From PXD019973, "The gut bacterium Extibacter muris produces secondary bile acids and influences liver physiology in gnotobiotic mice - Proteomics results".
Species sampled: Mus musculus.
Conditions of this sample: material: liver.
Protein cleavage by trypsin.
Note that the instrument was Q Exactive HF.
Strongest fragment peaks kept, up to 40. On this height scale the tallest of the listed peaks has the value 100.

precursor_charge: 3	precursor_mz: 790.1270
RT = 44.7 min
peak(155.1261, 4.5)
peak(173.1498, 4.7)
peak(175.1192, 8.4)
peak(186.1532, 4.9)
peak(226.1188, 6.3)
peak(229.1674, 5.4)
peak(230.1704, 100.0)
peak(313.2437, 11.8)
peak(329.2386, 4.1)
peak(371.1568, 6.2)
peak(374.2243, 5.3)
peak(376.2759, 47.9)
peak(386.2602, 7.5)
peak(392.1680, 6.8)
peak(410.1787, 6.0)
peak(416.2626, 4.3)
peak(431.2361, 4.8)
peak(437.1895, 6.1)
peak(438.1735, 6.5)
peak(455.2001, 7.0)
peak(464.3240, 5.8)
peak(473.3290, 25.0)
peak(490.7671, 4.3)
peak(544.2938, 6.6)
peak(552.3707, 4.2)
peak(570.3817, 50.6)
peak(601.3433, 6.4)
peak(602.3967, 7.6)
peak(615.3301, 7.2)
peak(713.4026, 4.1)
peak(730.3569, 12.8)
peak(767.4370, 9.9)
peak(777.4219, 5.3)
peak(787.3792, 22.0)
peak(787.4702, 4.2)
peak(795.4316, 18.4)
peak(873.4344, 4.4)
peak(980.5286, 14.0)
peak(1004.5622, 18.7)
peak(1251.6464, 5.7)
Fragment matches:
230.1704 → cleaved tag
371.1568 → PGTD internal
376.2759 → y1
410.1787 → a4
438.1735 → b4
464.3240 → y4++
473.3290 → y2
552.3707 → y3-H2O
570.3817 → y3
602.3967 → y6++
767.4370 → a5
777.4219 → b5-H2O
787.4702 → y10++
795.4316 → b5
Best match: EGNHK[+229.1629]PGTDYLK[+229.1629]PPK[+229.1629] 0.99
Molecular formula: C99[13C]12H177N24[15N]3O29 | Bond coverage: 7 of 14 | Protein: Arginase-1 (Arg1, Q61176) | Measured neutral mass: 2367.359 Da | Order not fixed by the main ion series: E1-H4, P6-D9, Y10-L11